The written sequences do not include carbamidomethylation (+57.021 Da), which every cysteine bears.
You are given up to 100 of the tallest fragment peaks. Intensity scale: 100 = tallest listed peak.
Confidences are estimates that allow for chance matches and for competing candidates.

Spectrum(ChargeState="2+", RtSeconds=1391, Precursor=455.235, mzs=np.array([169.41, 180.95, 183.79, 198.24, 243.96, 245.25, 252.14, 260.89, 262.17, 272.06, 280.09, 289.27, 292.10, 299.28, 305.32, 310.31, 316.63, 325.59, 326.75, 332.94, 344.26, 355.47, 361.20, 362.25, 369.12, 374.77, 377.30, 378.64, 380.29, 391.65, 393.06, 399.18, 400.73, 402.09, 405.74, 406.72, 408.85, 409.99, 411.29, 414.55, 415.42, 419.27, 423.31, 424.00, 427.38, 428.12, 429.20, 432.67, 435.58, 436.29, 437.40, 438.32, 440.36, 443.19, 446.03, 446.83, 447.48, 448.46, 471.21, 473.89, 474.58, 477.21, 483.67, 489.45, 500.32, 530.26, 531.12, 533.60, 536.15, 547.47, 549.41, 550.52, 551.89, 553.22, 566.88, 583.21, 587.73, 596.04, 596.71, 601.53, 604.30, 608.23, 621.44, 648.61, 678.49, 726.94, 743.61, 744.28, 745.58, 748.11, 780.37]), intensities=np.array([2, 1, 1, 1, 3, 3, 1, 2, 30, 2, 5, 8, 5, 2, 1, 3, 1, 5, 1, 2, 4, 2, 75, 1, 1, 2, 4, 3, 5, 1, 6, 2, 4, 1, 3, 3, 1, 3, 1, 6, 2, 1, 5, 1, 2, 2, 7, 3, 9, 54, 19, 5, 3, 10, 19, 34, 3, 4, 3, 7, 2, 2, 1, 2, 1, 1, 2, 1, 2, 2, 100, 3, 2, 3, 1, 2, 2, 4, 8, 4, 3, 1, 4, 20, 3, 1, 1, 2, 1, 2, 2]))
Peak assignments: 289.27 = y2 +NR; 436.29 = y3 +F; 549.41 = y4 +I; 648.61 = y5 +V; 262.17 = b2 +M[+15.9949]N; 361.20 = b3 +V; 621.44 = b5 +IF; 344.26 = b3-17; 604.30 = b5-17; 446.03 = prec-18(2+); 362.25 = b3 isotope; 437.40 = y3 isotope; 550.52 = y4 isotope
Proposed peptide: M[+15.9949]NVIFNR (confidence 95%)
Chemical formula: C39H64N12O11S; Monoisotopic mass: 908.4538 Da; Matched intensity: 57%; Backbone bonds with an ion: 4 of 6; Order not shown by the fragments: M1-N2, N6-R7

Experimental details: The study's record names Acetobacterium wieringae and Anaerotignum neopropionicum DSM 3847. Sample details: strain: Acetobacterium wieringae strain JM + Anaerotignum neopropionicum DSM 3847; material: cell pellet; treatment: carbon monoxide with 20 mM acetate; medium: basal medium with 1 mM formate, 0.1 g/L yeast extract, 20 mM acetate, CO/N2/CO2 (50:30:20) headspace; time: day 15; extract: SDS lysate, in-gel trypsin digest; fraction: gel slice 4. The protein sample was treated with trypsin for digestion. The spectra come from LTQ Orbitrap, and fragmentation was by CID. Fragment m/z values are accurate only to about 0.5.